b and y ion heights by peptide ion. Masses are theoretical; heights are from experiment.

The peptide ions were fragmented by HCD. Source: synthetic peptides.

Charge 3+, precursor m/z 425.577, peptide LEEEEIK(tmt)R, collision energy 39
(175.119,34) <y1>
(243.134,11) <b2>
(266.692,5) <y2^2>
(323.234,17) <y3^2>
(372.177,1) <b3>
(387.755,23) <y4^2>
(452.277,32) <y5^2>
(516.798,93) <y6^2>
(581.319,100) <y7^2>

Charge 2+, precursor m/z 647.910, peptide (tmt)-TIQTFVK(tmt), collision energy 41
(331.218,100) <b1>
(376.276,87) <y1>
(444.302,47) <b2>
(475.344,42) <y2>
(572.361,50) <b3>
(622.413,32) <y3>
(673.408,36) <b4>
(723.460,33) <y4>
(820.477,27) <b5>
(851.519,19) <y5>
(919.545,13) <b6>
(964.603,12) <y6>

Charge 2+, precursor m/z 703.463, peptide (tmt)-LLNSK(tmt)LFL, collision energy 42
(279.170,3) <y2>
(343.254,100) <b1>
(456.338,44) <b2>
(507.839,57) <b5^2>
(564.381,28) <b6^2>
(570.381,33) <b3>
(637.915,11) <b7^2>
(657.413,21) <b4>
(749.512,10) <y4>
(836.544,13) <y5>
(950.587,17) <y6>
(1063.671,16) <y7>

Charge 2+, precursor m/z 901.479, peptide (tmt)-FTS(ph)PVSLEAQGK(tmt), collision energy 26
(376.276,28) <y1>
(377.239,40) <b1>
(433.297,33) <y2>
(478.286,20) <b2>
(561.356,20) <y3>
(632.393,35) <y4>
(645.285,5) <b3>
(761.435,21) <y5>
(841.406,14) <b5>
(874.520,15) <y6>
(961.552,34) <y7>
(1060.620,3) <y8>
(1157.673,100) <y9>
(1170.565,3) <b8>
(1241.602,5) <b9>
(1324.671,2) <y10>
(1369.660,3) <b10>

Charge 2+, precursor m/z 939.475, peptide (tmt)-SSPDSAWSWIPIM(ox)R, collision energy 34
(175.119,30) <y1>
(317.202,40) <b1>
(322.154,3) <y2>
(404.234,61) <b2>
(532.291,30) <y4>
(616.314,100) <b4>
(645.375,6) <y5>
(703.346,13) <b5>
(774.383,28) <b6>
(831.455,4) <y6>
(918.487,5) <y7>
(960.462,16) <b7>
(1047.495,18) <b8>
(1104.566,4) <y8>
(1233.574,15) <b9>
(1262.635,7) <y10>
(1346.658,23) <b10>
(1474.715,2) <y12>

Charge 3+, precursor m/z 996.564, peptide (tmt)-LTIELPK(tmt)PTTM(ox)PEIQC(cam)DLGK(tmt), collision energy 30
(343.254,42) <b1>
(376.276,18) <y1>
(433.297,29) <y2>
(444.302,25) <b2>
(475.252,2) <y6^2>
(546.381,67) <y3>
(557.386,20) <b3>
(627.415,100) <b7^2>
(644.842,21) <y9^2>
(661.408,14) <y4>
(675.942,3) <b8^2>
(686.429,64) <b4>
(718.360,3) <y10^2>
(726.466,25) <b9^2>
(776.989,37) <b10^2>
(799.513,77) <b5>
(821.439,29) <y5>
(850.507,70) <b11^2>
(867.934,16) <y13^2>
(896.565,2) <b6>
(949.497,39) <y6>
(963.555,32) <b13^2>
(1020.097,26) <b14^2>
(1062.582,29) <y7>
(1084.126,17) <b15^2>
(1095.089,61) <y15^2>
(1151.631,23) <y16^2>
(1164.141,3) <b16^2>
(1191.624,4) <y8>
(1216.152,21) <y17^2>
(1221.655,29) <b17^2>
(1253.823,24) <b7>
(1272.694,11) <y18^2>
(1278.197,9) <b18^2>
(1288.677,80) <y9>
(1306.708,5) <b19^2>
(1323.218,23) <y19^2>
(1435.712,6) <y10>
(1536.760,4) <y11>
(1700.007,4) <b11>
(1734.860,14) <y13>